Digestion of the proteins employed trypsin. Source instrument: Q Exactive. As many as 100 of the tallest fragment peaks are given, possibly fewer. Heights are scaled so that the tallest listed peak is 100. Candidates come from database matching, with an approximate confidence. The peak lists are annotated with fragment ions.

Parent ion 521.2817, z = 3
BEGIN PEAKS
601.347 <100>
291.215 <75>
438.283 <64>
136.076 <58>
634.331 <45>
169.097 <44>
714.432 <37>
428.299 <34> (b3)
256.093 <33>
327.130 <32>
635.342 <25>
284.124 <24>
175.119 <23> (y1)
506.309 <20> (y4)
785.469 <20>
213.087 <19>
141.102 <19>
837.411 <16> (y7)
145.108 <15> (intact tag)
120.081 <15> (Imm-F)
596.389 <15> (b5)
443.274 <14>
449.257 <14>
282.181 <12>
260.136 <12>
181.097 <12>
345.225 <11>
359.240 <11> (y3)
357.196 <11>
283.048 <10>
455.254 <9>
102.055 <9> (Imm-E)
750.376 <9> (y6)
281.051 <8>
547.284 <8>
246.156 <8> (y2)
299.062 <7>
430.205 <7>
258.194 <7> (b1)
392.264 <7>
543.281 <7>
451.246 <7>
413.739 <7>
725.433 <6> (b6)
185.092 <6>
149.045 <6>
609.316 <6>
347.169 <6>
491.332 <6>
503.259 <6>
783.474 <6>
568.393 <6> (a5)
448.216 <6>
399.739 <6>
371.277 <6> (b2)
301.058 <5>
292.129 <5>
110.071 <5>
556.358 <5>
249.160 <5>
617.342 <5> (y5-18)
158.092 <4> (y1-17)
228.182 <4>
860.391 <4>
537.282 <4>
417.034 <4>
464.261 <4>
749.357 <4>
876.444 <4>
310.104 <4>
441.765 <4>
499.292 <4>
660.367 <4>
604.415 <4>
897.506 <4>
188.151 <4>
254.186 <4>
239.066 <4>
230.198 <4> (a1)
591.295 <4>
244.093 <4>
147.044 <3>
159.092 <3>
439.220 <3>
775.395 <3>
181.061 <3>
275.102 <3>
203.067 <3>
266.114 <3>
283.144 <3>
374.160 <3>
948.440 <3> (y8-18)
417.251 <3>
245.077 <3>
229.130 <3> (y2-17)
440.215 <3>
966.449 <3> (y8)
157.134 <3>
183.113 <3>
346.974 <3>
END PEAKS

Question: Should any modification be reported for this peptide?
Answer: Yes, this peptide carries an iTRAQ 4-plex tag on the N-terminus.

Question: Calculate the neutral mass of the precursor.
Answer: By the relation M = (m/z − 1.00728) × 3, M is 1560.823 Da.

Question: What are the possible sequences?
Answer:
- (itraq4)-ILGPAESDEFLAR | secure

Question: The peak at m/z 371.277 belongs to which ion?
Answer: Peak at m/z 371.277, assigned b2: the first 2 residues (IL), charge 1+.